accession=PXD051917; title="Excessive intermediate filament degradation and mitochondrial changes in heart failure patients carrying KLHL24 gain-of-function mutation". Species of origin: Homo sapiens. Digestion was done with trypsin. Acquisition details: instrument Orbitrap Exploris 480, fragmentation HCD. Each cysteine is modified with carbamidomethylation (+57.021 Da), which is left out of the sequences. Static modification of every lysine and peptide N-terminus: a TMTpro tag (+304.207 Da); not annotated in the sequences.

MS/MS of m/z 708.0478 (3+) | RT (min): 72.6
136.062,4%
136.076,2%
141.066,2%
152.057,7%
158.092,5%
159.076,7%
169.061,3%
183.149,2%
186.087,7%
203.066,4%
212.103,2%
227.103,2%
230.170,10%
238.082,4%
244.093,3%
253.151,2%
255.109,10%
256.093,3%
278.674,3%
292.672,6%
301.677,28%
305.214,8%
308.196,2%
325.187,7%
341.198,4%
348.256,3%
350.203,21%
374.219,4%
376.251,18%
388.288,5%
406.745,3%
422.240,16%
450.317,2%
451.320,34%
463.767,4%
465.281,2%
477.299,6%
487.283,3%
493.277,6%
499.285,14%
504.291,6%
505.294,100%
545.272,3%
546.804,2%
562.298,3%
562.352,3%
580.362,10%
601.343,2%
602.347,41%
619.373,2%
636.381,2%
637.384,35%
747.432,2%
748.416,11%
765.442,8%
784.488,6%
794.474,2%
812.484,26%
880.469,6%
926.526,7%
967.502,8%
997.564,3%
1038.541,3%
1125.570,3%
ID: AEPPLNASASDQGEK [secure, 99%]
Modified residues: only the fixed ones | Molecular formula: C78[13C]14H150N20[15N]4O32 | Calculated monoisotopic mass: 2121.1199 Da | Precursor error: +0.8 ppm | Bond coverage: 13 of 14 | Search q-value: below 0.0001 | Protein's organism: Homo sapiens | Observed mass: 2121.122 Da | Stretches of unproven order: P4-L5
Fragment matches: 505.294 (b2); 602.347 (b3); 637.384 (y3); 451.320 (y1); 812.484 (b5); 376.251 (b1); 422.240 (PPLN internal); 748.416 (y4-NH3); 580.362 (y2); 967.502 (y6); 305.214 (cleaved tag); 765.442 (y4); 186.087 (NA internal); 325.187 (PLN internal); 159.076 (AS internal); 926.526 (b6); 477.299 (a2); 784.488 (a5); 493.277 (PPLNA internal); 880.469 (y5); 158.092 (NA-CO internal); 203.066 (SD internal); 374.219 (y4-H2O(2+)); 244.093 (DQ internal); 997.564 (b7); 348.256 (a1); 1038.541 (y7); 487.283 (b2-H2O); 562.352 (y2-H2O); 1125.570 (y8); 141.066 (AS-H2O internal); 308.196 (PPL internal); 619.373 (y3-H2O); 794.474 (b5-H2O); 747.432 (y4-H2O); 227.103 (EP internal)